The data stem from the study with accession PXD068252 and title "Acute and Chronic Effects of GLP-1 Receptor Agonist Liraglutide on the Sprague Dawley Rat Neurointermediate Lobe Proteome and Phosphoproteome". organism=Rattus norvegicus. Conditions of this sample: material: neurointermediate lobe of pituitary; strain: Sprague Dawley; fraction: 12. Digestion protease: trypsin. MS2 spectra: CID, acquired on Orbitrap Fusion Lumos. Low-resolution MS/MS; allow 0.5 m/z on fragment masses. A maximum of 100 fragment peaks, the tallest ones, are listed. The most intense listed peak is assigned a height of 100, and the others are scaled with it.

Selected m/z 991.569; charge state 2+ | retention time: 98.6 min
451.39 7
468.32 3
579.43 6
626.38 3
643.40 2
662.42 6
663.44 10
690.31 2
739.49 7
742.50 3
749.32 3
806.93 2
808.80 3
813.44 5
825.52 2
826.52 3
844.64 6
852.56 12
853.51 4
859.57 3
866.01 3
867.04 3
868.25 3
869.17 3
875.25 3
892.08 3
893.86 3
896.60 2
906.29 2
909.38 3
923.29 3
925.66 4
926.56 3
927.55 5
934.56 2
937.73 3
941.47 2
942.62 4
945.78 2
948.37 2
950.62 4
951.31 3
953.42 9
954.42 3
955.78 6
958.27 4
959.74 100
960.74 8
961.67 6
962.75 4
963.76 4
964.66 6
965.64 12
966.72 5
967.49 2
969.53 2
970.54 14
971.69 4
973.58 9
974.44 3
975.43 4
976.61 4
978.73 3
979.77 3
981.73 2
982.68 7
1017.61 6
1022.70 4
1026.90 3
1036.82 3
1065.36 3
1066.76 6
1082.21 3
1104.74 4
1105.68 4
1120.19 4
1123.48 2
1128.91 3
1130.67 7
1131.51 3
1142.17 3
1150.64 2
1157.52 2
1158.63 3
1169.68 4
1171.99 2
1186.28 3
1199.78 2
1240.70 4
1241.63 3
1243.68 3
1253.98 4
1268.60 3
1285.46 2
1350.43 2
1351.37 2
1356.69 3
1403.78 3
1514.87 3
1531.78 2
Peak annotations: 451.39 = y(1) +K(+304.21) | 579.43 = y(3) +GA | 742.50 = y(4) +Y | 813.44 = y(5) +A | 1017.61 = y(7) +GM(+15.99) | 1130.67 = y(8) +L | 1243.68 = y(9) +I | 1514.87 = y(12) +SAL | 468.32 = b(1) +(+304.21)-Y | 626.38 = b(3) +SA | 739.49 = b(4) +L | 852.56 = b(5) +I | 965.64 = b(6) +L | 1022.70 = b(7) +G | 1169.68 = b(8) +M(+15.99) | 1240.70 = b(9) +A | 1403.78 = b(10) +Y | 1531.78 = b(12) +GA | 853.51 = b(5) iso1 | 966.72 = b(6) iso1 | 1131.51 = y(8) iso1 | 1241.63 = b(9) iso1
Putative peptide: (+304.21)-YSALILGM(+15.99)AYGAK(+304.21) [99%]
Mods: a TMTpro tag on the N-terminus, oxidation on M8 and a TMTpro tag on K13
Molecular formula: C79[13C]14H150N16[15N]4O24S
Share of listed intensity explained: 22%
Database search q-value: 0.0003
Source protein: ATP synthase F(0) complex subunit e, mitochondrial (Atp5me, P29419)
Residues: 16-28
Protein's organism: Rattus norvegicus
Measured neutral mass: 1981.123 Da
Order not shown by the fragments: S2-A3, G11-A12